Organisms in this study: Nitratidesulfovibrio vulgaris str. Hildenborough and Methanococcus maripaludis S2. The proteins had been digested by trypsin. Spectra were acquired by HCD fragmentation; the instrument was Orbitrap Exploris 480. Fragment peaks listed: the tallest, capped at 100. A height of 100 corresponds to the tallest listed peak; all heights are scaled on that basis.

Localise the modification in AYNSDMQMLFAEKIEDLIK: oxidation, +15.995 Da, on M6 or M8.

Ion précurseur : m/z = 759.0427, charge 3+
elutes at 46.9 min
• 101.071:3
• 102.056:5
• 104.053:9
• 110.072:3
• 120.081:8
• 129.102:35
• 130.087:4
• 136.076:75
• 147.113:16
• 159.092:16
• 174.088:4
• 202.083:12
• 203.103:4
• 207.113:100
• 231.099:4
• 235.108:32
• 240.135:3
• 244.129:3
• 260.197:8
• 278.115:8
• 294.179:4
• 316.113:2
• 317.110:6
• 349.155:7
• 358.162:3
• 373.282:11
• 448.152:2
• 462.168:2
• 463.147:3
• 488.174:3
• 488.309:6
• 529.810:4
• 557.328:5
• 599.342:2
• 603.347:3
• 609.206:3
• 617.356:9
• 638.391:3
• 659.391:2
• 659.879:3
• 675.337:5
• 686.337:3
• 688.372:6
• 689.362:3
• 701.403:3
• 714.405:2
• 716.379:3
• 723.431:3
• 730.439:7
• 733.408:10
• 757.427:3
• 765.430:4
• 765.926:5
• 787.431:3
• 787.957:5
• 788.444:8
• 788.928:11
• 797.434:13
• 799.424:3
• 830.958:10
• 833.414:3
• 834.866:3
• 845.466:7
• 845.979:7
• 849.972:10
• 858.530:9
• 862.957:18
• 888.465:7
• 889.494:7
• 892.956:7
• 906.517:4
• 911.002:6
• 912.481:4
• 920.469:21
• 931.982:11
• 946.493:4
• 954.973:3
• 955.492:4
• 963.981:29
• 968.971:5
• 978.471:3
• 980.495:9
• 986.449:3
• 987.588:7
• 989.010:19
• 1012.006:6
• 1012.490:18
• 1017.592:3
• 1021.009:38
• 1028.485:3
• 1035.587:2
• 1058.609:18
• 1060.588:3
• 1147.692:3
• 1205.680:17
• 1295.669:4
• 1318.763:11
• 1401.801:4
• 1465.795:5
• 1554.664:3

Ion evidence (y12++ at 733.408, y13++ at 797.434 and y12+ at 1465.795) fits M8, not M6. The modification lies on M8, hence AYNSDMQM[Oxidation]LFAEKIEDLIK.

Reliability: 99%
Peak identities: 101.071 is Imm-Q | 102.056 is Imm-E | 104.053 is Imm-M | 120.081 is Imm-F | 129.102 is y1-H2O+ | 130.087 is y1-NH3+ | 136.076 is Imm-Y | 147.113 is y1+ | 174.088 is internal NS-CO | 202.083 is internal NS | 207.113 is a2+ | 235.108 is b2+ | 260.197 is y2+ | 278.115 is internal YN | 317.110 is internal NSD | 349.155 is b3+ | 358.162 is internal IED | 373.282 is y3+ | 448.152 is internal NSDM | 462.168 is internal SDMQ | 488.309 is y4+ | 529.810 is y9++ | 599.342 is y5-H2O+ | 603.347 is y10++ | 617.356 is y5+ | 659.879 is y11++ | 701.403 is y12-CH4SO++ | 730.439 is y6+ | 733.408 is y12++ | 765.430 is y13-CH4SO++ | 765.926 is y13-CH4SO++ iso1 | 788.928 is y13-NH3++ | 797.434 is y13++ | 830.958 is y14-CH4SO++ | 858.530 is y7+ | 862.957 is y14++ | 888.465 is y15-CH4SO++ | 920.469 is y15++ | 931.982 is y16-CH4SO++ | 954.973 is y16-H2O++ | 963.981 is y16++ | 987.588 is y8+ | 989.010 is y17-CH4SO++ | 1012.006 is y17-H2O++ | 1012.490 is y17-NH3++ | 1021.009 is y17++ | 1058.609 is y9+ | 1205.680 is y10+ | 1318.763 is y11+ | 1401.801 is y12-CH4SO+ | 1465.795 is y12+